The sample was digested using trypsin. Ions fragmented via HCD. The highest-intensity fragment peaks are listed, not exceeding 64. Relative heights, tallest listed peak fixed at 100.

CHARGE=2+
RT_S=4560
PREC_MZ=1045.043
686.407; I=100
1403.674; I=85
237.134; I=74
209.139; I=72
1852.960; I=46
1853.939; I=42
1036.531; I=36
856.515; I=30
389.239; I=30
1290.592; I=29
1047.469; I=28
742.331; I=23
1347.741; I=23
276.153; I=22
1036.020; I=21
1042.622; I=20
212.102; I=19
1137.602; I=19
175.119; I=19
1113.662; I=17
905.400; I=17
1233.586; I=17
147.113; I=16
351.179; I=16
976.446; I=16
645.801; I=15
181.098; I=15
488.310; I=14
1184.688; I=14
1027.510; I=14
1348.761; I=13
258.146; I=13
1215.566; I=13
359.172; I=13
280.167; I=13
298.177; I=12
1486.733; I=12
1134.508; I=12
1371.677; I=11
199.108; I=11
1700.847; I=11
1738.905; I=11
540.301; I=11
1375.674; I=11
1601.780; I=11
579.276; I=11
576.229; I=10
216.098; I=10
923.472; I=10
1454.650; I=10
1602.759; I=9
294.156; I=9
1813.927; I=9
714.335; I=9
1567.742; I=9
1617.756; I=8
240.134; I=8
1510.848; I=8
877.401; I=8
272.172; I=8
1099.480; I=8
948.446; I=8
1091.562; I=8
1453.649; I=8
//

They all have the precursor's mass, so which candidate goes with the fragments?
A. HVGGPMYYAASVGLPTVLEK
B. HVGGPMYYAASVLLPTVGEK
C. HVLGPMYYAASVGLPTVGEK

A - HVGGPMYYAASVGLPTVLEK.

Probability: 99%
Fragment annotation: 147.113 y1 | 276.153 y2 | 389.239 y3 | 488.310 y4 | 686.407 y6 | 856.515 y8 | 1042.622 y10 | 1113.662 y11 | 1184.688 y12 | 1347.741 y13 | 1738.905 y16 | 1852.960 y18 | 237.134 b2 | 294.156 b3 | 351.179 b4 | 579.276 b6 | 742.331 b7 | 905.400 b8 | 976.446 b9 | 1047.469 b10 | 1134.508 b11 | 1233.586 b12 | 1290.592 b13 | 645.801 b13^2 | 1403.674 b14 | 1601.780 b16 | 1700.847 b17 | 1813.927 b18 | 258.146 y2-18 | 1215.566 b12-18 | 209.139 a2 | 714.335 a7 | 877.401 a8 | 948.446 a9 | 1036.020 precursor-18^2 | 1036.531 precursor-17^2 | 181.098 int. PT-18 | 199.108 int. PT | 212.102 int. GGP | 280.167 int. PTV-18 | 298.177 int. PTV | 540.301 int. PTVLE